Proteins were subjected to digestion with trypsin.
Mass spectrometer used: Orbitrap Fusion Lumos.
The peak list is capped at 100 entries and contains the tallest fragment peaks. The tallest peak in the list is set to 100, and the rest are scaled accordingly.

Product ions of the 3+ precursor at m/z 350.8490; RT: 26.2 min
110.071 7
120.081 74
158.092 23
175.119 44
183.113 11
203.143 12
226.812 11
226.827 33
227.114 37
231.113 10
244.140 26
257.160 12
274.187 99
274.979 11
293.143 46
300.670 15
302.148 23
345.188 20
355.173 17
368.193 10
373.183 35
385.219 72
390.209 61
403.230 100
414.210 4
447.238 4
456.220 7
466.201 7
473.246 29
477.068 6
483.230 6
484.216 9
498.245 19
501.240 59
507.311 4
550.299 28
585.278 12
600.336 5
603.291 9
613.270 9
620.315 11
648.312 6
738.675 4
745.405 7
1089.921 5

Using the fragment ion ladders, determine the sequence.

The precursor has m/z 350.8490 and charge 3+, which gives a neutral mass of 1049.525 Da.

The y series is read from the C-terminus and starts from water plus a proton (19.018):
y1 175.119: +156.101 = R
y2 274.187: +99.068 = V
y3 403.230: +129.043 = E
y4 550.299: +147.069 = F
What remains between the final y ion and the whole peptide (MH+)? 500.23 = a gap that this step does not resolve

The b series is read from the N-terminus and starts from a proton (1.007):
b2 244.140: +243.133 = a gap consistent with R + S
b3 373.183: +129.043 = E
b4 501.240: +128.057 = Q
b5 648.312: +147.072 = F
Delta mass, final b ion to full peptide (MH+ minus water): 384.21 = a gap that this step does not resolve

Combined: [243.133 Da]EQFEVR. These steps give only the mass of each gap.

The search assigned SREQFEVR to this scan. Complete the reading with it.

The gap of 243.133 is SR, calculated 243.133.
Whole peptide: calculated 1049.525 Da, measured 1049.525.

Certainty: 99%
Peak annotations: 120.081 F immonium, 158.092 y1-NH3, 175.119 y1, 227.114 b2-NH3, 244.140 b2, 257.160 y2-NH3, 274.187 y2, 345.188 a3, 355.173 b3-H2O, 373.183 b3, 385.219 y3-H2O, 403.230 y3, 414.210 int REQ, 473.246 y7-H2O^2, 483.230 b4-H2O, 484.216 b4-NH3, 501.240 b4, 550.299 y4, 620.315 a5, 648.312 b5